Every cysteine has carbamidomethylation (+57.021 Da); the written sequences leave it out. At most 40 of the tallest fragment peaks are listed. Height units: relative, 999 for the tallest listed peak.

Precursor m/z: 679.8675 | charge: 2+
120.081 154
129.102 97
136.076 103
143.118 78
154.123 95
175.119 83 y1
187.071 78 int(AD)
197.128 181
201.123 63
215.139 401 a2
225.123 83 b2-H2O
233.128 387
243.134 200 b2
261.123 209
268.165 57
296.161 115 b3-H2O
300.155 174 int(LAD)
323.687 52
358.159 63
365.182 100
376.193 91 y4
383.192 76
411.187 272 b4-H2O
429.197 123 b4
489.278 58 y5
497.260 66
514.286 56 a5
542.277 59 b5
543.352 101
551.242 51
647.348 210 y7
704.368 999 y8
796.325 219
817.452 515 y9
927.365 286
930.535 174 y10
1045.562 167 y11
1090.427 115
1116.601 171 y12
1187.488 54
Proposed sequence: ELADLLGGTIGGSR
Confidence: 0.99
Runners-up: none close
Mods: none
Calculated mass: 1357.7201 Da
Precursor error: +0.2 ppm
Explained intensity: 61%
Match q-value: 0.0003
Measured neutral mass: 1357.720 Da

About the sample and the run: Sample conditions: organism: Clostridium kluyveri-dominated enrichment culture; material: cell pellet; medium: mineral medium. The digesting enzyme was trypsin. MS instrument: Q Exactive | fragmentation: HCD.